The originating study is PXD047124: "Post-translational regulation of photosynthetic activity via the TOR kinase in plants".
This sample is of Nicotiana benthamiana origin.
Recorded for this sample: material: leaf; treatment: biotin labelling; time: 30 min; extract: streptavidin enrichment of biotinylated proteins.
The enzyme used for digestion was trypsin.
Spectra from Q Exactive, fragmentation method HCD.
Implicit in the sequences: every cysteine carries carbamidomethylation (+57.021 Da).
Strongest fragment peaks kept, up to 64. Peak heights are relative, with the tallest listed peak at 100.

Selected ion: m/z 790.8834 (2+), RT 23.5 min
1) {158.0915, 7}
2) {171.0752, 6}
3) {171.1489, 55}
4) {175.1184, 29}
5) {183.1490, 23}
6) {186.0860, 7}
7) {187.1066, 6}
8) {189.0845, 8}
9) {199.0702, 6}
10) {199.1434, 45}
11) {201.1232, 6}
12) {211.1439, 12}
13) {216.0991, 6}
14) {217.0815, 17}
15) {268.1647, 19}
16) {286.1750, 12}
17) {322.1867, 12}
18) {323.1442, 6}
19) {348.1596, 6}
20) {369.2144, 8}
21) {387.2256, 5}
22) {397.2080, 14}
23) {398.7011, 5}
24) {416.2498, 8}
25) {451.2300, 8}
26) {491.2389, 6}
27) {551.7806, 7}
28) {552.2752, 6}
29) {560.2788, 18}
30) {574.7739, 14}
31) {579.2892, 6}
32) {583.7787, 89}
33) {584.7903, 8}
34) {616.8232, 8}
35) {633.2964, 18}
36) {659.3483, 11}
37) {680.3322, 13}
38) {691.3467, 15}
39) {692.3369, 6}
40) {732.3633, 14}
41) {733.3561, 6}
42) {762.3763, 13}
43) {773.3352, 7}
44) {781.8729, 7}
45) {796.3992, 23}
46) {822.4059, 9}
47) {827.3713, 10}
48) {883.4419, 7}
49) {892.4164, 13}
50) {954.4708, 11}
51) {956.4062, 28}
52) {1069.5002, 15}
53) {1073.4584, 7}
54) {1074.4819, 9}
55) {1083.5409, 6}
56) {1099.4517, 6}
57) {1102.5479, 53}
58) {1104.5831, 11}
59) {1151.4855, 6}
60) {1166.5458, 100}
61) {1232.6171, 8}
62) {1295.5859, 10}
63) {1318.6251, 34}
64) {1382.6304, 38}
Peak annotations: y1 = 175.1184, y2 = 322.1867, y3 = 451.2300, y4 = 579.2892, y5 = 680.3322, y6 = 827.3713, y7 = 956.4062, y8 = 1069.5002, y9 = 1166.5458, y9^2+ = 583.7787, y10 = 1295.5859, y11 = 1382.6304, b2 = 199.1434, b3 = 286.1750, y1-17 = 158.0915, y7-64 = 892.4164, y9-64 = 1102.5479, y9-64^2+ = 551.7806, y9-18^2+ = 574.7739, y11-64 = 1318.6251, b3-18 = 268.1647, b4-18 = 397.2080, a2 = 171.1489, p-18^2+ = 781.8729, int. PI-28 = 183.1490, int. VS = 187.1066, int. SE-28 = 189.0845, int. SE-18 = 199.0702, int. PI = 211.1439, int. SE = 217.0815
Call: VVSEPIEM(ox)TQEFR
Probability: 99%
Calculated monoisotopic mass: 1579.7552 Da
Share of listed intensity explained: 70%
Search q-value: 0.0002